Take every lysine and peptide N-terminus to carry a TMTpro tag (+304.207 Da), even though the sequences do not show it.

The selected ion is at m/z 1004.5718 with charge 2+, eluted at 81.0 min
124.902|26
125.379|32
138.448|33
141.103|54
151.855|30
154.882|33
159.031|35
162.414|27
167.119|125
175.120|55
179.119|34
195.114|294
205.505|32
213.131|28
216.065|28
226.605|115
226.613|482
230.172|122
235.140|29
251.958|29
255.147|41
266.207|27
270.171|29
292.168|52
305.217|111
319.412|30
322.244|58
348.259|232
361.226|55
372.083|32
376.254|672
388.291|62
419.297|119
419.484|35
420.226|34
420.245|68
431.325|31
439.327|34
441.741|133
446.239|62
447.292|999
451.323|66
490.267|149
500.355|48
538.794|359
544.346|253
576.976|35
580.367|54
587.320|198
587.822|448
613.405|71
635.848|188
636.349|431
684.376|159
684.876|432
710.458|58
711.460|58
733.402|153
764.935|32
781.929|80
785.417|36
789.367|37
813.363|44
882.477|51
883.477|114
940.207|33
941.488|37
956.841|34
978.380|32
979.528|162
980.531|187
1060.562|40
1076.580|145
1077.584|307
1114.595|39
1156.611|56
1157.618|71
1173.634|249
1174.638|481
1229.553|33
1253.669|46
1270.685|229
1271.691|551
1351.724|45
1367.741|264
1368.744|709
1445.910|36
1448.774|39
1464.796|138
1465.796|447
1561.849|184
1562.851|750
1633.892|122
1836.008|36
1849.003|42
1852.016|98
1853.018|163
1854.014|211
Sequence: AAPPPPPPPPPLESSPR
Posterior probability: 99%
Not ruled out: -
Elemental formula: C87[13C]7H147N21[15N]2O25
Monoisotopic mass: 2007.1114 Da
Error: +8.8 ppm
Matched intensity: 40%
Bonds covered: 12 of 16
Protein match: E3 ubiquitin-protein ligase UBR4 (Ubr4, A2AN08)
Residues: 606-622
Precursor neutral mass: 2007.129 Da
Order not shown by the fragments: P11-E13, S14-P16
Ion assignments:
  447.292 b2+
  376.254 b1+
  538.794 y10++
  1367.741 y13+
  544.346 b3+
  1173.634 y11+
  348.259 a1+
  1270.685 y12+
  587.320 y11++
  635.848 y12++
  980.531 y9+ M+1
  1561.849 y15+
  979.528 y9+
  684.376 y13++
  490.267 y9++
  1076.580 y10+
  1464.796 y14+
  441.741 y8++
  419.297 a2+
  305.217 cleaved tag
  1157.618 y11-NH3+ M+1
  446.239 y4+
  1156.611 y11-NH3+
  175.120 y1+
  292.168 PPP internal
  882.477 y8+
  1253.669 y12-NH3+
  255.147 y2-NH3+
  785.417 y7+

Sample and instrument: The sample was prepared from Mus musculus. Recorded for this sample: run type: fraction series; material: neocortex; fraction: basic pH fraction 54. Cleaved with trypsin. Instrument: Orbitrap Exploris 480 (fragmentation by HCD).